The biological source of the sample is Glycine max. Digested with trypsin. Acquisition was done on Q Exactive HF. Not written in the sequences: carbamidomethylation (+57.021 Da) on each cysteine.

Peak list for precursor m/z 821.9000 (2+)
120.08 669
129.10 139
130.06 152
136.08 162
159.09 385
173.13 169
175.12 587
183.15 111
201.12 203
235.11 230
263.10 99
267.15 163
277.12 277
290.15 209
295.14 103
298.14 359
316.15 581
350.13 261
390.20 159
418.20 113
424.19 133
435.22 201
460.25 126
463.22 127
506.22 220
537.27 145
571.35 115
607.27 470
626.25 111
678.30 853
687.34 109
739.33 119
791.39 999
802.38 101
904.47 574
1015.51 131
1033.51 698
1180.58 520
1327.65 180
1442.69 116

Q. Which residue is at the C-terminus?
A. Arginine, written R.

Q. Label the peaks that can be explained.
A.
- 175.12: y1
- 290.15: y2
- 506.22: y4
- 607.27: y5
- 678.30: y6
- 791.39: y7
- 904.47: y8
- 1033.51: y9
- 1180.58: y10
- 1327.65: y11
- 1442.69: y12
- 201.12: b2
- 316.15: b3
- 463.22: b4
- 739.33: b6
- 1015.51: y9-H2O
- 298.14: b3-H2O
- 173.13: a2
- 435.22: a4
- 235.11: int. DF-CO
- 263.10: int. DF
- 267.15: int. FF-CO
- 277.12: int. FE
- 295.14: int. FF
- 350.13: int. SDF
- 390.20: int. FEI
- 424.19: int. FFE
- 537.27: int. FFEI
- 120.08: Imm-F

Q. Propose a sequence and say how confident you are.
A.
- LSDFFEILATSEDR	0.99

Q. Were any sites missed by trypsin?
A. No site was missed.

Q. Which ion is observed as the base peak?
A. What appears at m/z 791.39 is y7, namely the last 7 residues (LATSEDR), charge 1+.

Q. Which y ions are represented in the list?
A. y1, y2, y4, y5, y6, y7, y8, y9, y10, y11 and y12.

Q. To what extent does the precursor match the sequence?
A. By calculation the m/z is 821.9016, which means an error of -1.9 ppm.